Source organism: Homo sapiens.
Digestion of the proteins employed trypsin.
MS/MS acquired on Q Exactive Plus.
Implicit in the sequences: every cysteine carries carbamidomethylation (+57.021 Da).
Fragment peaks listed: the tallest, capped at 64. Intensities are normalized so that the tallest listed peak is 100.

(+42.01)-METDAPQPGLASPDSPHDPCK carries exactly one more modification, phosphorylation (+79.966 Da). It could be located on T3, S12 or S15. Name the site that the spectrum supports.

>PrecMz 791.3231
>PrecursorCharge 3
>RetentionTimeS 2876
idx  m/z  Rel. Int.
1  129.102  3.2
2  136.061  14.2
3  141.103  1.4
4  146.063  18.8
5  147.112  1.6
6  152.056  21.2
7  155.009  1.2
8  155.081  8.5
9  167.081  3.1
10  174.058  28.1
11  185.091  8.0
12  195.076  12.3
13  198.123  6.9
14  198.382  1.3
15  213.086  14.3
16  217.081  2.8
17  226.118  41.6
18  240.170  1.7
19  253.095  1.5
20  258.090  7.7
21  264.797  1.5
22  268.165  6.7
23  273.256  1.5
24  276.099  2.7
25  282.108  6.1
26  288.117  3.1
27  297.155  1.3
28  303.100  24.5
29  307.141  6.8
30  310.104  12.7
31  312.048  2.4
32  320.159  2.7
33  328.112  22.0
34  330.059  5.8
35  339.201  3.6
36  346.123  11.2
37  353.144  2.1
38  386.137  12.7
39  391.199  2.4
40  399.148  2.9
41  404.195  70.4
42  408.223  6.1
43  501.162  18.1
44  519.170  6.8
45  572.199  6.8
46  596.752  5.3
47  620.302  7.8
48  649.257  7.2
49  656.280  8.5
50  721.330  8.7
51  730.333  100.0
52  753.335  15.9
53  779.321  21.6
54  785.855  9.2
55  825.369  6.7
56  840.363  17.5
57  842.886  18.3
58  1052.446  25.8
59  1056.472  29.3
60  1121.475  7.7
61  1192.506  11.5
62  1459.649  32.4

With the modification at S12, the peptide reads (+42.01)-METDAPQPGLAS(+79.97)PDSPHDPCK. When tested against y(7) at 840.363 and y(9) at 1052.446, the placement at S12 holds and the placement at S15 does not. The assignment to S12 agrees with b(4) at 519.170 and y(14)^2 at 779.321, while the assignment to T3 does not.

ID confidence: very high, 99%
Ions assigned:
- y(1)-H2O, 129.102
- a(1), 146.063
- y(1), 147.112
- internal PG, 155.081
- internal SP-H2O, 167.081
- b(1), 174.058
- internal SP, 185.091
- internal PQ-CO, 198.123
- internal PD, 213.086
- internal TD, 217.081
- internal PQ, 226.118
- internal PC, 258.090
- internal PGL, 268.165
- internal TDA, 288.117
- internal APQ, 297.155
- b(2), 303.100
- y(2), 307.141
- internal ETD-H2O, 328.112
- internal PGLA, 339.201
- internal ETD, 346.123
- b(3)-H2O, 386.137
- y(3), 404.195
- b(4)-H2O, 501.162
- b(4), 519.170
- b(5)-H2O, 572.199
- y(11)-H3PO4^2, 596.752
- internal PDSPHD, 649.257
- y(5), 656.280
- y(14)-H3PO4^2, 730.333
- y(6), 753.335
- y(14)^2, 779.321
- y(7), 840.363
- y(16)-H3PO4^2, 842.886
- y(9), 1052.446
- y(11)-H3PO4, 1192.506
- y(14)-H3PO4, 1459.649